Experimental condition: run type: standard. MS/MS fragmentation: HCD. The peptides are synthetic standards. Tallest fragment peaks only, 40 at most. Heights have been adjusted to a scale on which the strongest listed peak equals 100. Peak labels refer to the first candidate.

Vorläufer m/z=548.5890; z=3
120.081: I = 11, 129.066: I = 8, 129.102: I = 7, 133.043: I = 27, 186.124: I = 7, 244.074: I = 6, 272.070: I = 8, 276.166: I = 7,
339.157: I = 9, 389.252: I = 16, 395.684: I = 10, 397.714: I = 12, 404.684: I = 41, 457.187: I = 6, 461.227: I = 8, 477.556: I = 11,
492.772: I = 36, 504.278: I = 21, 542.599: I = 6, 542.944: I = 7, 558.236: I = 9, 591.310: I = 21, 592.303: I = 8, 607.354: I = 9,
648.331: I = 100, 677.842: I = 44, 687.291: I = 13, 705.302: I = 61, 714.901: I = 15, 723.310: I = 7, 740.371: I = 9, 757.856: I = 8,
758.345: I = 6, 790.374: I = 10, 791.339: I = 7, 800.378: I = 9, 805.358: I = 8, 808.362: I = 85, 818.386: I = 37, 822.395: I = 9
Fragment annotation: y2 at 276.166; y3 at 389.252; y4 at 504.278; y5 at 591.310; y6 at 648.331; y7 at 808.362; y7^2 at 404.684; y8^2 at 461.227; y12^2 at 677.842; y13^2 at 757.856; b6 at 723.310; y3-H2O^2 at 186.124; y7-NH3 at 791.339; y7-H2O^2 at 395.684; b2-H2O at 272.070; b4-H2O at 457.187; b5-H2O at 558.236; b6-H2O at 705.302; b7-H2O at 818.386; imm. F at 120.081; imm. C(cam) at 133.043
Candidate sequences:
- EC[+57.0215]GKTFIC[+57.0215]GSDLTR (confidence 0.99)
Modifications: carbamidomethylation on C2 and carbamidomethylation on C8
Elemental formula: C67H110N20O24S2
Calculated mass: 1642.7443 Da
Error: +0.5 ppm
Backbone bonds with an ion: 9 of 13
Residues whose order the peaks leave open: G3-F6, T13-R14